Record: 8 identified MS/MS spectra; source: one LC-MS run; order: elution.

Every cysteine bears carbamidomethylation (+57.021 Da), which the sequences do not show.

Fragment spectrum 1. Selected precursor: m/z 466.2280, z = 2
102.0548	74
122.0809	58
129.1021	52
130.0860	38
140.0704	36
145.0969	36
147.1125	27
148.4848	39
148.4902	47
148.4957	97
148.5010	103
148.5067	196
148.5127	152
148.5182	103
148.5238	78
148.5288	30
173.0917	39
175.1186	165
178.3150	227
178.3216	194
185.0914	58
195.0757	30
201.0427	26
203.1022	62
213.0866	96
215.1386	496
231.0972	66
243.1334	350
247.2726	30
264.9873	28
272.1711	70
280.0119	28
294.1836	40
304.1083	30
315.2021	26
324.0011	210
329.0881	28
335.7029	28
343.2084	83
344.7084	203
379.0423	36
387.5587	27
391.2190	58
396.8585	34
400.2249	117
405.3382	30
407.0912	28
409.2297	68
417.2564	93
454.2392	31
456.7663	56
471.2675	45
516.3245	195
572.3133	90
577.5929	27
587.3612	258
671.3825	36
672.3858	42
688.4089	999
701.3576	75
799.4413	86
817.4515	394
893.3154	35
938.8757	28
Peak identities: y1 (175.1186), y2 (272.1711), y3 (343.2084), y4 (471.2675), y5 (572.3133), y6 (701.3576), b2 (231.0972), y4-NH3 (454.2392), b2-H2O (213.0866), a1 (102.0548), a2 (203.1022)
Proposed sequence: ETETQAPR 0.90
Formula: C37H62N12O16
Precursor neutral mass: 930.441 Da

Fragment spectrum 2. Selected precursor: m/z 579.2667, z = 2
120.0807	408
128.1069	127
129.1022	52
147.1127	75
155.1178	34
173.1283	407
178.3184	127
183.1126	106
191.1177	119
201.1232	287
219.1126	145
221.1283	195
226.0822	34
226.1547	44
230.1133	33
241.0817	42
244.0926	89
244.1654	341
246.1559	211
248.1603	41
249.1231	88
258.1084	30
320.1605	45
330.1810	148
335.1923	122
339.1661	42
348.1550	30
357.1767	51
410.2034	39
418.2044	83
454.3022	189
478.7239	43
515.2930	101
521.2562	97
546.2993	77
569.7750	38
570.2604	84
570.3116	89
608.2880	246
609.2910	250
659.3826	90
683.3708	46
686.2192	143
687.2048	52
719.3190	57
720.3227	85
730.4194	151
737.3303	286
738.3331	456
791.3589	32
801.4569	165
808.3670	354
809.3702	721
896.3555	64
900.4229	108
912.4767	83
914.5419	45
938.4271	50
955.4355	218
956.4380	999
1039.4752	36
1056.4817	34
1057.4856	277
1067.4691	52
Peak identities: y1 (147.1127), y2 (244.1654), y4 (454.3022), y6 (683.3708), y8 (900.4229), b2 (258.1084), y1-H2O (129.1022), y2-H2O (226.1547), b2-NH3 (241.0817), b6-H2O (686.2192), b6-NH3 (687.2048), b8-H2O (896.3555), a2 (230.1133), precursor-H2O 2+ (570.2604)
Proposed sequence: QEGCNDPLPK 0.90
Formula: C47H76N14O18S
Precursor neutral mass: 1156.519 Da
Looks chimeric with: ENLAALKGDAR, charge 2, m/z 579.32; its peaks: b2 (244.0926), y2 (246.1559), b3 (357.1767), y4 (418.2044), y5 (546.2993), y6 (659.3826), y7 (730.4194), y8 (801.4569), b9 (912.4767), y9 (914.5419)

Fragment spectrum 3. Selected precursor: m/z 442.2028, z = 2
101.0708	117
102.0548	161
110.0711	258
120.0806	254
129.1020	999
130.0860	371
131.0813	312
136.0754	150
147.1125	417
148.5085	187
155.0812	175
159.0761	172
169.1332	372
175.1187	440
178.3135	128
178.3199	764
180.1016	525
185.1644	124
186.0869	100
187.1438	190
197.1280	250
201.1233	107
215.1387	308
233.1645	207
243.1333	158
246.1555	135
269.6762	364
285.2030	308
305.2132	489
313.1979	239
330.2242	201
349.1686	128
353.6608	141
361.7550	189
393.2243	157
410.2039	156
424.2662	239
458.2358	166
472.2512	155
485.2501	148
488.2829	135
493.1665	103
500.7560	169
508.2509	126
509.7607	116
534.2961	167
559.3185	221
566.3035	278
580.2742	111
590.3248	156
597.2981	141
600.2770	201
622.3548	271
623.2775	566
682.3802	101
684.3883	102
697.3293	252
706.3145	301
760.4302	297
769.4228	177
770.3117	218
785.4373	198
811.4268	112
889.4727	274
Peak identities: y1 (175.1187), y2 (246.1555), y3 (393.2243), y4 (508.2509), y5 (623.2775), y6 (770.3117), y6-CH4SO (706.3145), b2-CH4SO (197.1280), precursor-CH4SO 2+ (410.2039), F immonium (120.0806)
Proposed sequence: LM[Oxidation]DDFAR 0.90
Formula: C37H58N10O13S
Precursor neutral mass: 882.391 Da

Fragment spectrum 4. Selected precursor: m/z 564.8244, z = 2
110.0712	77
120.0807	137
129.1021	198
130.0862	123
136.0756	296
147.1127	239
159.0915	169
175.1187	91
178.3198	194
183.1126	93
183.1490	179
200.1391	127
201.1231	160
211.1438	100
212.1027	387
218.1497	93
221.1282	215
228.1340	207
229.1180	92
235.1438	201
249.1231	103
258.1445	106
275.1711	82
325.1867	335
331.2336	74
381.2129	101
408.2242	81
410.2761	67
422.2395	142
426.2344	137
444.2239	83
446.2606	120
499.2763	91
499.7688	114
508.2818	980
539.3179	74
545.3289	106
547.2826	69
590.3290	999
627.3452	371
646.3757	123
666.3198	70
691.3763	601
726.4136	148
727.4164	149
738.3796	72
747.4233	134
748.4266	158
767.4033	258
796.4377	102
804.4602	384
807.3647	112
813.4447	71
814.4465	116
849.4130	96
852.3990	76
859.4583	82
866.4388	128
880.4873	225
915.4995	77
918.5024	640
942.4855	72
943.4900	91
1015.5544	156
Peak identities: y1 (147.1127), y2 (275.1711), y3 (422.2395), y5 (590.3290), y6 (691.3763), y7 (804.4602), y8 (918.5024), y9 (1015.5544), y9 2+ (508.2818), b2 (211.1438), b3 (325.1867), b5 (539.3179), y1-H2O (129.1021), y1-NH3 (130.0862), y2-NH3 (258.1445), y9-H2O 2+ (499.2763), y9-NH3 2+ (499.7688), a2 (183.1490), NL-CO internal (200.1391), PN internal (212.1027), NL internal (228.1340), PNLT internal (426.2344), PAFQ internal (444.2239), F immonium (120.0807)
Proposed sequence: LPNLTPAFQK 0.99
Formula: C53H85N13O14
Precursor neutral mass: 1127.634 Da

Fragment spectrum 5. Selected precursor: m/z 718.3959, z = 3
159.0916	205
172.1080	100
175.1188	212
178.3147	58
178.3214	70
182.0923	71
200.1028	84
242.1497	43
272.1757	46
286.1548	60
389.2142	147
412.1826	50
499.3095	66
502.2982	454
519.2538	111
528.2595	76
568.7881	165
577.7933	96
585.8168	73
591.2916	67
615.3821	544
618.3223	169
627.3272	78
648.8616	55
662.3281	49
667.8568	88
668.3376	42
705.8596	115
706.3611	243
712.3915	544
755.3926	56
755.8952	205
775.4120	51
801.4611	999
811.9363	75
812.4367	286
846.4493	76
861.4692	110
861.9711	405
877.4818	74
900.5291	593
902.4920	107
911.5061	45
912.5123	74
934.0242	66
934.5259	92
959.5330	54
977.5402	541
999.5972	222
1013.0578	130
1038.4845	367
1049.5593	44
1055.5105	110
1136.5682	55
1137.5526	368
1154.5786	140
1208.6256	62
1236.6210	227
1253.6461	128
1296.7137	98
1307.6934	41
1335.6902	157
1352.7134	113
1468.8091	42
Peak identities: y1 (175.1188), y3 (389.2142), y4 (502.2982), y5 (615.3821), y6 (801.4611), y7 (900.5291), y8 (999.5972), y13 (1468.8091), y15 2+ (877.4818), y16 2+ (934.0242), y17 2+ (977.5402), y18 2+ (1013.0578), b2 (200.1028), b10 (1055.5105), b10 2+ (528.2595), b11 (1154.5786), b11 2+ (577.7933), b12 (1253.6461), b12 2+ (627.3272), b13 (1352.7134), b2-H2O (182.0923), b6-NH3 (668.3376), b10-NH3 (1038.4845), b10-H2O 2+ (519.2538), b11-H2O (1136.5682), b11-NH3 (1137.5526), b11-H2O 2+ (568.7881), b12-NH3 (1236.6210), b12-H2O 2+ (618.3223), b13-NH3 (1335.6902), b13-H2O 2+ (667.8568), a2 (172.1080), precursor-H2O 3+ (712.3915), VW internal (286.1548), W immonium (159.0916), y16 2+ isotope (934.5259)
Proposed sequence: QASLERPSGEVVVWLLVDR 0.99
Formula: C96H157N27O29
Precursor neutral mass: 2152.166 Da

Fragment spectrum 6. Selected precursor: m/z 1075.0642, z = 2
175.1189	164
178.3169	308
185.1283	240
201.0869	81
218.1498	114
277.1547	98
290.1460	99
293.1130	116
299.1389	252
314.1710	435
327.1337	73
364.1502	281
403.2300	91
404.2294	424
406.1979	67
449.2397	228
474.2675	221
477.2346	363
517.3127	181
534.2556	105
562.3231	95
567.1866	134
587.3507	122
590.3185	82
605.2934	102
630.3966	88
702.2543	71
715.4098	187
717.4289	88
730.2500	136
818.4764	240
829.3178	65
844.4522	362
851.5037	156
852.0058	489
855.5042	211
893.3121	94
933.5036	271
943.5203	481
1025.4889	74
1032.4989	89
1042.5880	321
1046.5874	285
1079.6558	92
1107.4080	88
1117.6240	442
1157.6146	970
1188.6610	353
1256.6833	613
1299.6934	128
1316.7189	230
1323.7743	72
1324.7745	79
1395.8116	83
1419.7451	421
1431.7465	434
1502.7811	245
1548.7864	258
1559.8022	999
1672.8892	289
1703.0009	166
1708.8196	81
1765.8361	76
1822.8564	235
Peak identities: y2 (218.1498), y3 (404.2294), y4 (517.3127), y5 (630.3966), y6 (717.4289), y7 (818.4764), y8 (933.5036), y9 (1046.5874), y10 (1117.6240), y11 (1188.6610), y12 (1316.7189), y13 (1431.7465), y14 (1502.7811), y15 (1559.8022), y16 (1672.8892), b2 (185.1283), b3 (314.1710), b4 (477.2346), b5 (590.3185), b10 (1032.4989), y12-NH3 (1299.6934), a4 (449.2397), a5 (562.3231), AE internal (201.0869), YL internal (277.1547), EY internal (293.1130), AEY internal (364.1502), EYL internal (406.1979)
Proposed sequence: IAEYLGADQAALDTSLIWAK 0.99
Formula: C98H153N23O31
Precursor neutral mass: 2148.114 Da
Looks chimeric with: YYGGCEYVDVVEQLAIDR, charge 2, m/z 1075.00; its peaks: y1 (175.1189), y2 (290.1460), b2 (327.1337), y3 (403.2300), y4 (474.2675), y5 (587.3507), y6 (715.4098), b6 (730.2500), y7 (844.4522), b7 (893.3121), y8 (943.5203), y9 (1042.5880), b9 (1107.4080), y10 (1157.6146), y11 (1256.6833), y12 (1419.7451), y13 (1548.7864), y14 (1708.8196), y15 (1765.8361), y16 (1822.8564)

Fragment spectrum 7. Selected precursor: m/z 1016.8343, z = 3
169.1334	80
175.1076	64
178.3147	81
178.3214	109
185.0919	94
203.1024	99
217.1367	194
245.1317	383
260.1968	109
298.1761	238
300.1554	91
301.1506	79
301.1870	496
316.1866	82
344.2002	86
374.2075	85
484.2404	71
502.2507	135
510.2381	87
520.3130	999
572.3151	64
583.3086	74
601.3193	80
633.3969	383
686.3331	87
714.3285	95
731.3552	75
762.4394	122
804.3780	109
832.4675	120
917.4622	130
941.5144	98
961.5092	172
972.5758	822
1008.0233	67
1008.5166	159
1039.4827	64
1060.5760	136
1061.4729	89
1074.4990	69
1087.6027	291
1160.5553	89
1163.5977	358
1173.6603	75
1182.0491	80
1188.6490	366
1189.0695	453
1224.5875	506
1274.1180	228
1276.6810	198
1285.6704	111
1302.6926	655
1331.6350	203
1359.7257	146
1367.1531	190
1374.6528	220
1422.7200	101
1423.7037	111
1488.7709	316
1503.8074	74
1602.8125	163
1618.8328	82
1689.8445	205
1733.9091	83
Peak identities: y3 (301.1870), y5 (572.3151), y7 (832.4675), y8 (961.5092), y9 (1060.5760), y10 (1173.6603), y11 (1302.6926), y12 (1359.7257), y20 2+ (1160.5553), y21 2+ (1189.0695), y22 2+ (1224.5875), y23 2+ (1274.1180), y24 2+ (1331.6350), y25 2+ (1367.1531), y26 2+ (1423.7037), b2 (203.1024), b3 (316.1866), b5 (502.2507), b6 (601.3193), b25 2+ (1374.6528), y11-NH3 (1285.6704), b2-H2O (185.0919), b3-H2O (298.1761), b5-H2O (484.2404), b6-H2O (583.3086), a2 (175.1076), LAD internal (300.1554)
Proposed sequence: TTLADVAGCDEAKEEVGELVEFLRDPGK 0.98
Formula: C130H210N34O48S
Precursor neutral mass: 3047.481 Da

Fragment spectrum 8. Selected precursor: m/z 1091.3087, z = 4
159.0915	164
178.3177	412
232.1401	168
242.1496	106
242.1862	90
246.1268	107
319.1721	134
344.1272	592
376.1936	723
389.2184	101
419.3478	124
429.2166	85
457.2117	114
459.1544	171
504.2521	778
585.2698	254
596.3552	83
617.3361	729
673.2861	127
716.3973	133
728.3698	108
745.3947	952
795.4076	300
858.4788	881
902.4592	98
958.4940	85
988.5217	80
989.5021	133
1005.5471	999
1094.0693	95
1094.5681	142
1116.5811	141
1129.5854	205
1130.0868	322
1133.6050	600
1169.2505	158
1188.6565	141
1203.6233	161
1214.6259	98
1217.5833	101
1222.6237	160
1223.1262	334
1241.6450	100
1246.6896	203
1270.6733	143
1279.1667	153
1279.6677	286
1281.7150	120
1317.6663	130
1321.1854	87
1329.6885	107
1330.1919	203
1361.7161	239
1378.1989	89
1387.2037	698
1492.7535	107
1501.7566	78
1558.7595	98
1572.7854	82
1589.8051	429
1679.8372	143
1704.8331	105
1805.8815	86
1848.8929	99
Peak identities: y2 (232.1401), y3 (319.1721), y4 (376.1936), y5 (504.2521), y6 (617.3361), y7 (745.3947), y8 (858.4788), y9 (1005.5471), y10 (1133.6050), y11 (1246.6896), y12 (1361.7161), y13 (1492.7535), y15 (1704.8331), y16 (1805.8815), b6 (716.3973), b8 (902.4592), b9 (989.5021), b11 (1203.6233), b12 (1317.6663), b18 (1848.8929), b21 2+ (1094.0693), b22 2+ (1129.5854), b23 2+ (1222.6237), b24 2+ (1279.1667), b25 2+ (1329.6885), b26 2+ (1387.2037), b29 2+ (1558.7595), y7-NH3 (728.3698), y9-NH3 (988.5217), y10-NH3 (1116.5811), b25-NH3 2+ (1321.1854), b26-H2O 2+ (1378.1989), LQ internal (242.1496), LK internal (242.1862), DPM internal (344.1272), KPY internal (389.2184), PMDL internal (457.2117), DPMD internal (459.1544), PMDLQ internal (585.2698), W immonium (159.0915), b21 2+ isotope (1094.5681), b22 2+ isotope (1130.0868), b23 2+ isotope (1223.1262), b24 2+ isotope (1279.6677), b25 2+ isotope (1330.1919)
Proposed sequence: VLKPYDDASTLNSQGSTAKPIAWLTDPMDLQFLQIQGSGR 0.99
Formula: C193H305N51O62S
Precursor neutral mass: 4361.206 Da

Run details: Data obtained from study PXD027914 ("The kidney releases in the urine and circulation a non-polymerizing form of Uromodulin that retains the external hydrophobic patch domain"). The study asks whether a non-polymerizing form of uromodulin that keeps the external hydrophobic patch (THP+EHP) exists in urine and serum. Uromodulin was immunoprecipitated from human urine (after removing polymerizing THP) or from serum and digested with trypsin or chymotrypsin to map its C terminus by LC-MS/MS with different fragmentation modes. Conditions of this sample: organism: Homo sapiens; method: Orbitrap Fusion Lumos, trypsin digest, EThcD. The sample was digested using trypsin. The technique used to fragment the peptides was HCD.